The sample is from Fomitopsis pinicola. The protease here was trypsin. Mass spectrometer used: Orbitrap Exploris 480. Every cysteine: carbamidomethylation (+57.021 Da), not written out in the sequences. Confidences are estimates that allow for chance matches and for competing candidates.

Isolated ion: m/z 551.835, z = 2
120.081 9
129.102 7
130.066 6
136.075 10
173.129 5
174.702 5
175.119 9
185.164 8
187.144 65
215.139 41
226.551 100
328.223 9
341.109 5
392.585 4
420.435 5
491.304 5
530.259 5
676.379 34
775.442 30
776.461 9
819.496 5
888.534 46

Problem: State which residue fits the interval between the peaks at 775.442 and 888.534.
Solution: Subtraction gives 113.092, which matches the residue mass of leucine or isoleucine (L/I) (113.084).

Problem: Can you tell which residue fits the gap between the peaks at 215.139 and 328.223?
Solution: They sit 113.084 apart, and that matches leucine or isoleucine (L/I) (residue mass 113.084).

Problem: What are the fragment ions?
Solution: 175.119 [y1] | 187.144 [a2] | 215.139 [b2] | 328.223 [b3] | 676.379 [y5] | 775.442 [y6] | 888.534 [y7]

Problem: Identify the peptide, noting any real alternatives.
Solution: TIIVWTLTR, high, 99%

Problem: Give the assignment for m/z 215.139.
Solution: Ion b2 is the peak at m/z 215.139: the first 2 residues (TI), charge 1+.

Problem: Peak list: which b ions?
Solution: b2 and b3.